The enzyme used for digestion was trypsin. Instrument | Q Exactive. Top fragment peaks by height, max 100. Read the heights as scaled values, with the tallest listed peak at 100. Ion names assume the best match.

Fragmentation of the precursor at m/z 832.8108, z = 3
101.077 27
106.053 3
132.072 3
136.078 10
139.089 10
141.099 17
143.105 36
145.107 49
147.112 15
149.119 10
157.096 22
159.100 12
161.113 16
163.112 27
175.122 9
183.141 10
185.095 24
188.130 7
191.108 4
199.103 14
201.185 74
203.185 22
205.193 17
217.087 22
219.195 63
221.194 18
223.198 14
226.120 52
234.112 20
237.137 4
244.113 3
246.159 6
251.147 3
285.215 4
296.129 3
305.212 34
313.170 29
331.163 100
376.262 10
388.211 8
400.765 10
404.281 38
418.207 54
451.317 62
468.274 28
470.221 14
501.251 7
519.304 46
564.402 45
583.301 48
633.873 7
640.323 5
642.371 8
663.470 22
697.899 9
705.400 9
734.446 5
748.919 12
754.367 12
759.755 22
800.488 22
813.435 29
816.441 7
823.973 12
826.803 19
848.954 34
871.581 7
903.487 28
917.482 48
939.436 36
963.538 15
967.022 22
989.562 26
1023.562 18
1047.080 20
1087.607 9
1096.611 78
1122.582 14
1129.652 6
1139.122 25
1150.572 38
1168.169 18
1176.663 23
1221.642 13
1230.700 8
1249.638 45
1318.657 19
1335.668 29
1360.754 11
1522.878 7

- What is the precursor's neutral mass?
  2495.411 Da; that is (m/z − 1.00728) times 3.

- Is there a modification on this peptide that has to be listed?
  Yes - an iTRAQ 8-plex tag on the N-terminus, an iTRAQ 8-plex tag on K4, deamidation on Q7 and an iTRAQ 8-plex tag on K13.

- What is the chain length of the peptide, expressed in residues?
  13 residues.

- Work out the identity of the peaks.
  y1+ +K(itraq8) 451.317
y2+ +L 564.402
y3+ +V 663.470
y4++ +H 400.765
y7+ +Q(deam)EA 1129.652
y8+ +T 1230.700
y11++ +WK(itraq8)E 989.562
y12++ +D 1047.080
b1+ +(itraq8)-V 404.281
b2+ +D 519.304
b5++ +WK(itraq8)E 633.873
b7++ +TQ(deam) 748.919
b8++ +E 813.435
b9++ +A 848.954
b10++ +H 917.482
b11++ +V 967.022
b12++ +L 1023.562
prec-H2O+++ 826.803
intact tag 305.212

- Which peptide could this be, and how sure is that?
  (itraq8)-VDWK(itraq8)ETQ(deam)EAHVLK(itraq8)
Match confidence: very high, 99%

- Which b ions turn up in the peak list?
  b1, b2, b5, b7, b8, b9, b10, b11 and b12.